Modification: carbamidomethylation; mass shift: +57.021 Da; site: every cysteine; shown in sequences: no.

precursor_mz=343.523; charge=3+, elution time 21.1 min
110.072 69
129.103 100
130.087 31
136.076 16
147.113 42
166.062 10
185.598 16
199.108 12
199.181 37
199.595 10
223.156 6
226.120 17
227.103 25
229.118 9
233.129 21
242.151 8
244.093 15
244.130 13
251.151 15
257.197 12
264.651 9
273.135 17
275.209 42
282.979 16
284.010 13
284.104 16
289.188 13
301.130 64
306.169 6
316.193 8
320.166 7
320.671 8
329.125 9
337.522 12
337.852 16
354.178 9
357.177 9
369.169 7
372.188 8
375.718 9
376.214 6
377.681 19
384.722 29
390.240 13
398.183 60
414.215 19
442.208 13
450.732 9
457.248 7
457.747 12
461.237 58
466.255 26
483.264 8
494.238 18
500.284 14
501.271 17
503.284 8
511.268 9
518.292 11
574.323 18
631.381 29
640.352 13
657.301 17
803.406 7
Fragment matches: 147.11 (y1 +K), 275.21 (y2 +K), 390.24 (y3 +D), 518.29 (y4 +Q), 631.38 (y5 +L), 316.19 (y5^2), 384.72 (y6^2 +H), 466.26 (y7^2 +Y), 398.18 (b3 +PYH), 199.60 (b3^2), 511.27 (b4 +L), 320.17 (b5^2 +Q), 377.68 (b6^2 +D), 129.10 (y1-H2O), 130.09 (y1-NH3), 257.20 (y2-H2O), 500.28 (y4-H2O), 501.27 (y4-NH3), 375.72 (y6-H2O^2), 457.25 (y7-H2O^2), 369.17 (b6-NH3^2), 233.13 (a2), 337.52 (prec-H2O^3), 337.85 (prec-NH3^3), 223.16 (int(HL-CO)), 242.15 (int(LQ)), 244.09 (int(QD)), 244.13 (int(DK)), 251.15 (int(HL)), 273.14 (int(YH-CO)), 301.13 (int(YH)), 357.18 (int(LQD)), 372.19 (int(QDK)), 414.22 (int(YHL)), 494.24 (int(HLQD)), 110.07 (Imm-H), 136.08 (Imm-Y)
Candidates:
* PYHLQDKK (very strong, 99%)
Modifications: none; Molecular formula: C47H73N13O13; Calculated mass: 1027.5451 Da; Source protein: Protein AKNAD1 (AKNAD1, Q5T1N1); Position in protein: 407-414; Precursor neutral mass: 1027.547 Da; Residues the ladder does not order: none

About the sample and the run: The sample originates from Homo sapiens. Fragmentation used: HCD.